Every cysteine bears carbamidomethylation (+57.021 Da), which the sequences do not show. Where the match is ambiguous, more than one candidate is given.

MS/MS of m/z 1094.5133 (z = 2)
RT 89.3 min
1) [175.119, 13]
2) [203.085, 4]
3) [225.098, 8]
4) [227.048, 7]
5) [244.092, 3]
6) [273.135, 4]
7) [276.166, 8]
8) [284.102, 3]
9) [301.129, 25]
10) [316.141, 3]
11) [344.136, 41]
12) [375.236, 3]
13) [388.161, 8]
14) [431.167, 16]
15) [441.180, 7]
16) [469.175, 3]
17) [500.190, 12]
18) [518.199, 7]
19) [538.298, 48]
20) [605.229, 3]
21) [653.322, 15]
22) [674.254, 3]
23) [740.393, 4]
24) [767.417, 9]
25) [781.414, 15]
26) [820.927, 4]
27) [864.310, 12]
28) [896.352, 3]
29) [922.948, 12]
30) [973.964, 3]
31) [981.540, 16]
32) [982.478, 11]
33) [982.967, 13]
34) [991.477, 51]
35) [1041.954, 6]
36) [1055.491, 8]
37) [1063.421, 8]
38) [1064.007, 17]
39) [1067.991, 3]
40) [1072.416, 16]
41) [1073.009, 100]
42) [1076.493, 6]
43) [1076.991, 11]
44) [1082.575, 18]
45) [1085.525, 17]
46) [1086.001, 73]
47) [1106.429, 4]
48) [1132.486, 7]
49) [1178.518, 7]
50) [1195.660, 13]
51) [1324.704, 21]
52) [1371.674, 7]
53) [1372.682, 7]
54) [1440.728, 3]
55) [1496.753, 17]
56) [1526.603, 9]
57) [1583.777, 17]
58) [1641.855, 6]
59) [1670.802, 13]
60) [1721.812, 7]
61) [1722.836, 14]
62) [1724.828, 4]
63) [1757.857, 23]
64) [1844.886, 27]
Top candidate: (carb)-YHSSSSGDELTSLKDYVTR (90%)
PTMs: carbamylation on the N-terminus
Calculated monoisotopic mass: 2187.0080 Da
Error: +1.8 ppm
Share of listed intensity explained: 61%
Measured neutral mass: 2187.012 Da
Residues the ladder does not order: G7-D8, S12-L13
Annotated peaks:
1086.001: precursor-NH3(2+)
991.477: y18(2+)
538.298: y4
344.136: b2
1844.886: y17
1757.857: y16
1324.704: y11
1082.575: y9
1496.753: y13
1583.777: y14
431.167: b3
981.540: y8
653.322: y5
781.414: y6
982.967: y18-NH3(2+)
175.119: y1
1195.660: y10
1670.802: y15
500.190: b4-H2O
864.310: b8
922.948: y17(2+)
982.478: y18-H2O(2+)
225.098: int HS
276.166: y2
518.199: b4
1106.429: b10
375.236: y3
674.254: b6-H2O
316.141: a2
605.229: b5

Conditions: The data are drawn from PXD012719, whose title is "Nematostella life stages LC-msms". The sample under study is from Nematostella vectensis. Enzymatic digestion was performed using trypsin. Spectra were acquired by HCD fragmentation; the instrument was Q Exactive.